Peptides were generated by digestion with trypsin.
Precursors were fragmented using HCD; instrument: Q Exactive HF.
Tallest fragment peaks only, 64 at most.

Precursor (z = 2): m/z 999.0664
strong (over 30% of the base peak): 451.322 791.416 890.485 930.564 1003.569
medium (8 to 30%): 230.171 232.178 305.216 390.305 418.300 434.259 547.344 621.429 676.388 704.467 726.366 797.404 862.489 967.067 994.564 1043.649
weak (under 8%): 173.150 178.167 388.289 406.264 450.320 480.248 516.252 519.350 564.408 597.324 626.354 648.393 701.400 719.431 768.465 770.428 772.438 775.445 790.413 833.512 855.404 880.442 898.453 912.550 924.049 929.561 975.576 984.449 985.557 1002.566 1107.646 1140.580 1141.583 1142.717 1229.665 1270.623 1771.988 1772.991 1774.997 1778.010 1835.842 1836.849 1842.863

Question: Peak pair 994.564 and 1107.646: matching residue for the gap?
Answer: Measured gap 113.082 versus residue mass 113.084: a match to leucine or isoleucine (L/I).

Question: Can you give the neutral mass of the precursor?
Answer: The value is 1996.118 Da, the product of (m/z − 1.00728) and 2.

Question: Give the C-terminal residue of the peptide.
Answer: Lysine (K).

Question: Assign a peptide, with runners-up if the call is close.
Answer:
  [TMTpro]-LEEDVLPEM[Oxidation]GIK[TMTpro] (prob. 0.99)

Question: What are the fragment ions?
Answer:
y(1)	451.322
y(2)	564.408
y(3)	621.429
y(4)	768.465
y(6)	994.564
y(7)	1107.646
y(11)++	790.413
b(1)	418.300
b(2)	547.344
b(3)	676.388
b(4)	791.416
b(5)	890.485
b(6)	1003.569
b(8)	1229.665
y(4)-CH4SO	704.467
y(5)-CH4SO	833.512
y(6)-CH4SO	930.564
y(7)-CH4SO	1043.649
y(8)-CH4SO	1142.717
b(6)-H2O	985.557
a(1)	390.305
a(2)	519.350
a(3)	648.393
a(5)	862.489
a(6)	975.576
p-CH4SO++	967.067
cleaved tag	305.216

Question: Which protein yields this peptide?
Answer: Serine protease inhibitor A3K (Serpina3k, P07759), residues 323 to 334.

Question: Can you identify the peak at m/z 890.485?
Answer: The annotation at m/z 890.485 is b(5), which stands for the first 5 residues (LEEDV), charge 1+.

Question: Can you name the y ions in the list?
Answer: y1, y2, y3, y4, y6, y7 and y11.

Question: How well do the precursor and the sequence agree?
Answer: Taking 999.0597 as the calculated m/z, the error equals +6.7 ppm.